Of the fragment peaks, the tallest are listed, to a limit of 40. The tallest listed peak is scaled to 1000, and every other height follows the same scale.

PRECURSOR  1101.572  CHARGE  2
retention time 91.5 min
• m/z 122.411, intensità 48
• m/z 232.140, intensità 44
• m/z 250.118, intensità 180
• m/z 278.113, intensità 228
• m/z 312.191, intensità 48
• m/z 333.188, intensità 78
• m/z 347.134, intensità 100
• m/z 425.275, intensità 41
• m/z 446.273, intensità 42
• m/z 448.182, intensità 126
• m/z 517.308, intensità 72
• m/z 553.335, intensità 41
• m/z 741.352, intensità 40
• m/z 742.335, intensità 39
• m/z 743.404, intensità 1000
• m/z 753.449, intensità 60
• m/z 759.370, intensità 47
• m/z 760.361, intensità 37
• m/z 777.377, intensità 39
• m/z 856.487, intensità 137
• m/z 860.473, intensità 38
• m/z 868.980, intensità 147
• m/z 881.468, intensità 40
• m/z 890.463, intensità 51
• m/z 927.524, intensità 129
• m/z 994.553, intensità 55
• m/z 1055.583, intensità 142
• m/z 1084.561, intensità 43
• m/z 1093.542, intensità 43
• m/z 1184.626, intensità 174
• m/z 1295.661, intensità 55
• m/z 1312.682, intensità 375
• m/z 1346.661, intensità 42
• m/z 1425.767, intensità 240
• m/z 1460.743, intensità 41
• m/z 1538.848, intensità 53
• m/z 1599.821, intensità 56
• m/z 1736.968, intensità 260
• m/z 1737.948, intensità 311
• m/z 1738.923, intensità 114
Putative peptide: NYSTPTLIQEQAIPEALTGR
Est. probability: 99%
Mods: none
Elemental formula: C96H156N26O33
Theoretical neutral mass: 2201.1328 Da
Share of listed intensity explained: 76%
Bonds covered: 14 of 19
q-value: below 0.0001
Precursor neutral mass: 2201.129 Da
Order taken from the database: N1-Y2, S3-T4, P5-T6, P14-E15, G19-R20
Assignments:
| m/z | ion |
|---|---|
| 232.140 | y2 |
| 250.118 | a2 |
| 278.113 | b2 |
| 312.191 | internal PTL |
| 333.188 | y3 |
| 347.134 | b3-H2O |
| 425.275 | internal PTLI |
| 446.273 | y4 |
| 448.182 | b4-H2O |
| 517.308 | y5 |
| 553.335 | internal PTLIQ |
| 743.404 | y7 |
| 759.370 | b7-H2O |
| 777.377 | b7 |
| 856.487 | y8 |
| 860.473 | y16-NH3++ |
| 868.980 | y16++ |
| 890.463 | b8 |
| 927.524 | y9 |
| 1055.583 | y10 |
| 1184.626 | y11 |
| 1295.661 | y12-NH3 |
| 1312.682 | y12 |
| 1346.661 | b12 |
| 1425.767 | y13 |
| 1538.848 | y14 |

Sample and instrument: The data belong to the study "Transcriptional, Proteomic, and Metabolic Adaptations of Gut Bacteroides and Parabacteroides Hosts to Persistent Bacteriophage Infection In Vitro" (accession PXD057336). Protease used: trypsin. Setup: Orbitrap Exploris 480, HCD.